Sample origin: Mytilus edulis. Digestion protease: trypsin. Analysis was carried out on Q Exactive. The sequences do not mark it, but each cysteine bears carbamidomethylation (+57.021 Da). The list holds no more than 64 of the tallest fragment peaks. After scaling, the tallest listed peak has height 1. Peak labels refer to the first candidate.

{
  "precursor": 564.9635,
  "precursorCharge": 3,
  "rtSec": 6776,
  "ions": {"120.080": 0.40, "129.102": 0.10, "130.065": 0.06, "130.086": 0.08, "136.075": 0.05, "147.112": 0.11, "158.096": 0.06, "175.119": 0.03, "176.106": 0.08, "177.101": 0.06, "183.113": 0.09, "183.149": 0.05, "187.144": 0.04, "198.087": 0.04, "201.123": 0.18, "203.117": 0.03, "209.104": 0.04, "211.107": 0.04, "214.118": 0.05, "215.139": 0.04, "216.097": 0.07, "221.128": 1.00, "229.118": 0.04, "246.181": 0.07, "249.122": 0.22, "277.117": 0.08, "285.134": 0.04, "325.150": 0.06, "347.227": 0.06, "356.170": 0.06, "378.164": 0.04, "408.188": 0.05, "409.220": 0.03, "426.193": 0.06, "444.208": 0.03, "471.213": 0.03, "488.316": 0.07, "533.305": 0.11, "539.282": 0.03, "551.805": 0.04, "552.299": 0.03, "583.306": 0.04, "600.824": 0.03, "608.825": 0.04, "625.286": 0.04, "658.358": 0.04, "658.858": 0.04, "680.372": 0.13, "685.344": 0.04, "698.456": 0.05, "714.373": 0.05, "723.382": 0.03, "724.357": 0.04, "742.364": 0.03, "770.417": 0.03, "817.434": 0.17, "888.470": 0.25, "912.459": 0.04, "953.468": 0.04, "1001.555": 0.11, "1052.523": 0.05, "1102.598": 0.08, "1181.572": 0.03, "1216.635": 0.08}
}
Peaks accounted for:
  147.112 y1 +K
  246.181 y2 +V
  347.227 y3 +T
  533.305 y4 +W
  680.372 y5 +F
  817.434 y6 +H
  409.220 y6^2
  888.470 y7 +A
  1001.555 y8 +L
  1102.598 y9 +T
  551.805 y9^2
  1216.635 y10 +N
  608.825 y10^2
  658.358 y11^2 +V
  249.122 b2 +TF
  378.164 b3 +E
  724.357 b12^2
  129.102 y1-18
  130.086 y1-17
  714.373 y12-17^2
  221.128 a2
  183.113 int TV-18
  187.144 int TL-28
  198.087 int NT-18
  201.123 int TV
  209.104 int AH
  211.107 int EV-18
  214.118 int VN
  215.139 int TL
  216.097 int NT
  229.118 int EV
  277.117 int FE
  285.134 int HF
  356.170 int AHF
  444.208 int EVNT
  471.213 int HFW
  120.080 immonium F
  658.858 y11^2 isotope
Putative peptide: TFEVNTLAHFWTVK, 99%
Modified residues: none
Theoretical neutral mass: 1691.8671 Da
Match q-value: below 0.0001
Neutral mass: 1691.869 Da
Order taken from the database: T1-F2